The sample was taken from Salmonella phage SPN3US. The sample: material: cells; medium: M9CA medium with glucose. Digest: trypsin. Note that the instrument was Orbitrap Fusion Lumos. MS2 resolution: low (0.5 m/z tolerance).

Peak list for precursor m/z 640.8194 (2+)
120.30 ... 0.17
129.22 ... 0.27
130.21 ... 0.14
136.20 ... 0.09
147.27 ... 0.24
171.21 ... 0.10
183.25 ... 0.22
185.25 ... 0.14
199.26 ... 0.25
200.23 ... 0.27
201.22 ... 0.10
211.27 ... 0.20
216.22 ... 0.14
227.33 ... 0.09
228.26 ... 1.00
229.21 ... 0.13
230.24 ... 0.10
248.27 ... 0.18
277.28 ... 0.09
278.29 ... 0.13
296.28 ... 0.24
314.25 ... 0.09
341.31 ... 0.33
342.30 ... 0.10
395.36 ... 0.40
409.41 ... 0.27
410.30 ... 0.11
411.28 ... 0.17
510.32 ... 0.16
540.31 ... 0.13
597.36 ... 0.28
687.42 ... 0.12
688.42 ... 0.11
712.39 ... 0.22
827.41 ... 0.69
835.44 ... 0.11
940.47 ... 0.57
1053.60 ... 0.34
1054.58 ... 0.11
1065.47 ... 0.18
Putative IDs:
#1 INLLDDSDFTK, 0.99
Modifications: none | Formula: C56H89N13O21 | Calculated mass: 1279.6296 Da | Mass error: -4.2 ppm | Intensity explained: 62%
Ions assigned: 228.26 is b2 | 827.41 is y7 | 940.47 is y8 | 395.36 is y3 | 1053.60 is y9 | 341.31 is b3 | 597.36 is y5 | 129.22 is y1-H2O | 200.23 is a2 | 147.27 is y1 | 712.39 is y6 | 211.27 is b2-NH3 | 248.27 is y2 | 120.30 is F immonium | 510.32 is y4 | 1054.58 is y9 13C